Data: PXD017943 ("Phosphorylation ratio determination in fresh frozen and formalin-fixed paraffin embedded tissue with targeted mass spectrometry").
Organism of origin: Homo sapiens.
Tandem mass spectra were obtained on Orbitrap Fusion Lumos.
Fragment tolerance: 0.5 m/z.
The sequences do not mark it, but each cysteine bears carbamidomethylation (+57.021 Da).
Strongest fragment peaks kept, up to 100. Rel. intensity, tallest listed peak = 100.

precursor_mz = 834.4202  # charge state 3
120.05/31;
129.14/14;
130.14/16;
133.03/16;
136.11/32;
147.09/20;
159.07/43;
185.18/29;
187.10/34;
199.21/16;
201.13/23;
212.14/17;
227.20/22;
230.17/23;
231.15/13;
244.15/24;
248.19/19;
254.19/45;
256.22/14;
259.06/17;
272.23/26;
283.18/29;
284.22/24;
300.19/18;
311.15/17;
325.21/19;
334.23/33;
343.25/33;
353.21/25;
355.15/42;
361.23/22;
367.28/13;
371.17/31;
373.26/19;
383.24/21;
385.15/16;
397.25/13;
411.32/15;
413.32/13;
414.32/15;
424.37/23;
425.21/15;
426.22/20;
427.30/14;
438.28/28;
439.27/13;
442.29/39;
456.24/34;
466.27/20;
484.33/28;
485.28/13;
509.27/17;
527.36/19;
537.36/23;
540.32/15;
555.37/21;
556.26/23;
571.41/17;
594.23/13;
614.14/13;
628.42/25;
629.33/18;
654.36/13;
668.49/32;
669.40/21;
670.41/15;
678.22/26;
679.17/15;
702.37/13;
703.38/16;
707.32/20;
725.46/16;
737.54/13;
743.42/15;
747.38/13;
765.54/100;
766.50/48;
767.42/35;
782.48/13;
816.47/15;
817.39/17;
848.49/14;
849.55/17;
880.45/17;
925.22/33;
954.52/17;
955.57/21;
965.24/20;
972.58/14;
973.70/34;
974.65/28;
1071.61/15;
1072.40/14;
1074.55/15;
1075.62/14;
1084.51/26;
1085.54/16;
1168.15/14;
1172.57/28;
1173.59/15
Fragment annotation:
129.14  y(1)-H2O
130.14  y(1)-NH3
147.09  y(1)
159.07  b(2)
230.17  y(2)-H2O
248.19  y(2)
254.19  b(3)-H2O
272.23  b(3)
343.25  y(3)-H2O or a(4)
353.21  b(4)-H2O
361.23  y(3)
371.17  b(4)
414.32  a(5)
442.29  b(5)
527.36  a(6)
537.36  b(6)-H2O
555.37  b(6)
571.41  y(5)
668.49  y(6)
765.54  y(7)
766.50  y(7) isotope
848.49  y(8)-H3PO4
925.22  y(17)-H3PO4++ or y(16)++
973.70  y(17)++
1075.62  y(9)
1172.57  y(21)++
Possible sequences: {"ASLVALPEQTASEEET(ph)PPPLLTK": "moderate", "ASLVALPEQTAS(ph)EEETPPPLLTK": "very weak", "ASLVALPEQT(ph)ASEEETPPPLLTK": "very weak"}
Localization is not certain.
Source protein: Apoptotic chromatin condensation inducer in the nucleus (ACIN1, Q9UKV3)
Organism: Homo sapiens
Measured neutral mass: 2500.239 Da